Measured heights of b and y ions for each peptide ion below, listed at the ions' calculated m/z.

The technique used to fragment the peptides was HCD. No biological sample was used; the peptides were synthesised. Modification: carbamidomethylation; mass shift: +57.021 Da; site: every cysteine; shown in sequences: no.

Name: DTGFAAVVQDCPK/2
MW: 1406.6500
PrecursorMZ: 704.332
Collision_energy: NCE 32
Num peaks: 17
147.113 40 y1
217.082 190 b2
244.166 220 y2
274.103 230 b3
404.196 320 y3
421.172 160 b4
492.209 150 b5
519.223 250 y4
563.246 210 b6
647.282 380 y5
662.314 80 b7
746.350 999 y6
845.419 709 y7
916.456 939 y8
987.493 919 y9
1134.561 70 y10
1191.583 120 y11

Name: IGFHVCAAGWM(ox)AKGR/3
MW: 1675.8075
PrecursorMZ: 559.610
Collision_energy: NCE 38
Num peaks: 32
171.113 130 b2
175.119 440 y1
180.621 20 y3++
216.140 70 y4++
232.140 320 y2
289.658 140 y5++
357.673 30 b6++
360.235 330 y3
382.697 80 y6++
411.208 120 y7++
431.272 999 y4
446.727 80 y8++
455.240 210 b4
482.245 40 y9++
550.261 20 b10++
554.309 180 b5
562.260 180 y10++
578.308 360 y5
611.795 90 y11++
680.324 80 y12++
714.339 110 b6
764.387 80 y6
782.369 20 y14++
785.376 170 b7
821.409 190 y7
856.413 120 b8
892.446 120 y8
913.435 290 b9
963.483 80 y9
1099.514 40 b10
1123.514 70 y10
1222.582 20 y11

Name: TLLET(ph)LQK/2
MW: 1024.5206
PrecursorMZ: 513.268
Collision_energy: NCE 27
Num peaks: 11
147.113 70 y1
215.139 490 b2
275.171 30 y2
328.223 40 b3
388.255 30 y3
406.202 90 y6++
462.744 30 y7++
569.269 30 y4
698.312 160 y5
811.396 999 y6
924.480 50 y7

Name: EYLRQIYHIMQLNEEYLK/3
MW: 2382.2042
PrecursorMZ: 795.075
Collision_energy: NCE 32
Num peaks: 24
147.113 204 y1
260.197 163 y2
423.260 102 y3
483.756 41 b7++
552.285 999 b8++
608.827 326 b9++
674.348 102 b10++
690.357 41 b5
709.361 82 y11++
738.377 285 b11++
794.919 245 b12++
803.441 184 b6
851.940 122 b13++
908.472 204 y7
916.462 163 b14++
966.504 612 b7
980.983 306 b15++
1036.531 163 y8
1062.515 102 b16++
1103.563 204 b8
1167.571 449 y9
1216.647 82 b9
1280.656 143 y10
1347.688 41 b10

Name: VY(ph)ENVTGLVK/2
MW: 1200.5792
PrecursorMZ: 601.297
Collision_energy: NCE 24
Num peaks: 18
147.113 200 y1
246.181 170 y2
343.105 819 b2
359.265 30 y3
416.287 170 y4
472.148 270 b3
517.334 500 y5
551.763 10 y9++
586.191 210 b4
616.403 180 y6
685.259 220 b5
730.446 360 y7
786.307 50 b6
843.328 80 b7
859.488 999 y8
956.412 130 b8
1055.481 80 b9
1102.518 579 y9

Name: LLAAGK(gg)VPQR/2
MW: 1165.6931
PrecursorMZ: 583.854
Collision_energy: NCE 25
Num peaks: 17
175.119 100 y1
227.175 490 b2
298.213 350 b3
369.250 110 b4
399.733 80 y6++
400.230 729 y3
435.251 160 y7++
470.770 799 y8++
527.312 340 y9++
668.409 120 b6
741.437 150 y5
767.477 330 b7
798.458 689 y6
869.495 509 y7
940.532 999 y8
992.589 50 b9
1053.616 50 y9

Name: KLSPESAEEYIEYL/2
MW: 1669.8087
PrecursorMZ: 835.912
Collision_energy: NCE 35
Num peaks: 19
132.102 330 y1
242.186 60 b2
295.165 999 y2
329.218 170 b3
421.716 20 b8++
424.208 40 y3
486.238 110 b9++
555.314 90 b5
567.769 80 b10++
624.311 50 b11++
642.346 50 b6
688.833 20 b12++
713.383 140 b7
842.425 190 b8
971.468 639 b9
1116.510 80 y9
1134.531 629 b10
1247.615 160 b11
1376.658 150 b12

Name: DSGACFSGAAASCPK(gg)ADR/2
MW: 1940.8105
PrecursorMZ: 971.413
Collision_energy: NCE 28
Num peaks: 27
175.119 90 y1
260.088 70 b3
290.146 90 y2
331.125 190 b4
361.183 100 y3
491.155 200 b5
603.321 40 y4
638.224 180 b6
700.374 609 y5
725.256 150 b7
782.277 70 b8
806.354 200 y14++
853.315 170 b9
860.404 410 y6
870.383 110 y16++
913.899 60 y17++
924.352 140 b10
947.436 829 y7
995.389 110 b11
1018.473 949 y8
1082.421 40 b12
1089.511 999 y9
1160.548 340 y10
1217.569 909 y11
1304.601 979 y12
1451.670 410 y13
1611.700 120 y14

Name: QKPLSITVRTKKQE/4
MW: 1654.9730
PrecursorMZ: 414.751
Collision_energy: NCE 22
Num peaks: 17
148.060 206 y1
276.119 10 y2
277.668 10 b5++
330.529 51 y8+++
334.211 10 b6++
368.224 93 y9+++
395.233 10 y6++
397.235 62 y10+++
444.767 103 y7++
467.280 165 y12+++
495.291 999 y8++
509.979 62 y13+++
551.833 309 y9++
554.330 51 b5
595.349 227 y10++
651.891 10 y11++
700.417 113 y12++

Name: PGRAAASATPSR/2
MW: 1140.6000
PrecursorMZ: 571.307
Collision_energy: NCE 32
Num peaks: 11
175.119 919 y1
311.183 440 b3
359.204 220 y3
494.270 250 y10++
531.289 200 y5
618.321 230 y6
689.358 320 y7
760.395 370 y8
783.411 999 b9
831.432 679 y9
967.496 310 b11

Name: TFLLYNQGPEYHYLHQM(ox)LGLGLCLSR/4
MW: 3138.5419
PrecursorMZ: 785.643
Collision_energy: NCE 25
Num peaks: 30
175.119 17 y1
249.123 966 b2
362.207 616 b3
475.292 133 b4
535.266 33 y4
632.331 67 y11++
638.355 33 b5
648.350 17 y5
700.860 33 y12++
705.371 83 y6
735.031 50 y18+++
754.038 166 y19+++
757.403 17 y13++
796.724 100 y20+++
818.455 33 y7
834.739 383 y21+++
838.934 33 y14++
875.477 67 y8
889.093 999 y22+++
907.464 67 y15++
922.445 17 b23+++
926.788 766 y23+++
960.140 33 b24+++
964.483 816 y24+++
988.561 33 y9
988.995 33 y16++
1102.043 100 y18++
1130.554 183 y19++
1194.583 17 y20++
1251.604 33 y21++

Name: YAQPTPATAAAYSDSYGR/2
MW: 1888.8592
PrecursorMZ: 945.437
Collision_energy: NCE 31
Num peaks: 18
175.119 90 y1
235.108 320 b2
363.166 460 b3
482.236 300 y4
561.267 70 b5
597.263 60 y5
665.307 290 y13++
684.295 150 y6
847.358 240 y7
901.441 60 b9
918.395 350 y8
989.432 340 y9
1060.469 290 y10
1161.517 250 y11
1232.554 70 y12
1329.607 999 y13
1430.655 80 y14
1527.707 879 y15